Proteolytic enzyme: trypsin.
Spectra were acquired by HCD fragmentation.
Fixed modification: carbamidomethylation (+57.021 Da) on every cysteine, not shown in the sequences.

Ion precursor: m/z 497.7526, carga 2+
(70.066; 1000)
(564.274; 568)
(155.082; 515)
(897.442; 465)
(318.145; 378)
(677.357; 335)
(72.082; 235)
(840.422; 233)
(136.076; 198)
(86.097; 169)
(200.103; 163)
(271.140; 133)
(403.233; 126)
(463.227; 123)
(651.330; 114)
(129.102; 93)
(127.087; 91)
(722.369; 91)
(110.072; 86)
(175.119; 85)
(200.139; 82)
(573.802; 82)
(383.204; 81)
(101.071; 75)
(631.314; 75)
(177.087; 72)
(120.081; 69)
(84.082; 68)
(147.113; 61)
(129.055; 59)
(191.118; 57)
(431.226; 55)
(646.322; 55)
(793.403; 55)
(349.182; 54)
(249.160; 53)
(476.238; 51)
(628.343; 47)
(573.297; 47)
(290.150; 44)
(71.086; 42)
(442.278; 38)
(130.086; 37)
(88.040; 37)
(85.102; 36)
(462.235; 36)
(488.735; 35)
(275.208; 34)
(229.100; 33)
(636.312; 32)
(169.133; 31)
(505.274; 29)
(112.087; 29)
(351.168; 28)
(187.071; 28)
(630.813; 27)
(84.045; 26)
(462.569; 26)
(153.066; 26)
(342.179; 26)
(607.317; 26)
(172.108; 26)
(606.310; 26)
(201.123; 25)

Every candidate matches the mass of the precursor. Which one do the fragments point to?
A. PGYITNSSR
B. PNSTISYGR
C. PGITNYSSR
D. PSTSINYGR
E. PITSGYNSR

Candidate A. b and y ions with a match: 11 for A, 2 for B, 6 for C, 2 for D and 2 for E.

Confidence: 0.99
Assigned peaks:
70.066: immonium P
86.097: immonium L/I
112.087: immonium R-NH3
127.087: a2
136.076: immonium Y
155.082: b2
175.119: y1
290.150: a3
318.145: b3
349.182: y3
403.233: a4
431.226: b4
463.227: y4
564.274: y5
646.322: b6
677.357: y6
840.422: y7
897.442: y8